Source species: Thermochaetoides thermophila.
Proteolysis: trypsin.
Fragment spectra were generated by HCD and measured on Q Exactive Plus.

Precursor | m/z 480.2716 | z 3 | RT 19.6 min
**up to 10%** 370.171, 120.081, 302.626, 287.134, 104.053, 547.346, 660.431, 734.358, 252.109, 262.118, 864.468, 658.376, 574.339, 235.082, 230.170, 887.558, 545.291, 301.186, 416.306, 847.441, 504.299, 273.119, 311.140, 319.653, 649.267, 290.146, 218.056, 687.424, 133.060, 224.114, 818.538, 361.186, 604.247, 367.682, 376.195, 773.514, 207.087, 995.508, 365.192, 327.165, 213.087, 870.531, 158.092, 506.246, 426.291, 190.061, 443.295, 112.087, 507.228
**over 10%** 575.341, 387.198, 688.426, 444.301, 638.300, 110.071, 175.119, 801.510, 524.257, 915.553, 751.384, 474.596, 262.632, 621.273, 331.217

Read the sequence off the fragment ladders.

Precursor neutral mass is 1437.793 Da (m/z 480.2716, charge state 3+).

The y series goes from the C-terminus, and its starting value is water plus a proton (19.018):
y1 175.119: +156.101 = R
y2 290.146: +115.027 = D
y3 387.198: +97.052 = P
y4 524.257: +137.059 = H
y5 638.300: +114.043 = N
y6 751.384: +113.084 = L/I
y7 864.468: +113.084 = L/I
y8 995.508: +131.040 = M
From the final y ion to the full peptide (MH+): 443.29 = a gap (could be L/I + T, after taking off the terminal +229.16, in either order)

The b ions, taken from the N-terminus, build up from a proton (1.007):
b1 331.217: +330.210 = T with the terminal +229.16
b2 444.301: +113.084 = L/I
b3 575.341: +131.040 = M
b4 688.426: +113.085 = L/I
b5 801.510: +113.084 = L/I
b6 915.553: +114.043 = N

The match is (tmt)-TLMLLNHPDR (calculated mass 1437.797 Da). The mass differences alone cannot distinguish L from I.

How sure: 99%
Fragment ions:
ion	m/z
b3	575.341
y3	387.198
b4	688.426
b2	444.301
y5	638.300
H immonium	110.071
y1	175.119
b5	801.510
y4	524.257
b6	915.553
y6	751.384
precursor-NH3+++	474.596
y4++	262.632
y5-NH3	621.273
b1	331.217
y3-NH3	370.171
M immonium	104.053
a3	547.346
a4	660.431
y6-NH3	734.358
int(NH)	252.109
y7	864.468
whole tag	230.170
a6	887.558
a2	416.306
y7-NH3	847.441
y2-NH3	273.119
y5-NH3++	311.140
y5++	319.653
y2	290.146
int(NH-CO)	224.114
y6-NH3++	367.682
y6++	376.195
a5	773.514
y8	995.508
int(LNH)	365.192
int(PD)	213.087
y1-NH3	158.092
y4-H2O	506.246
b2-H2O	426.291
R-NH3 immonium	112.087
y4-NH3	507.228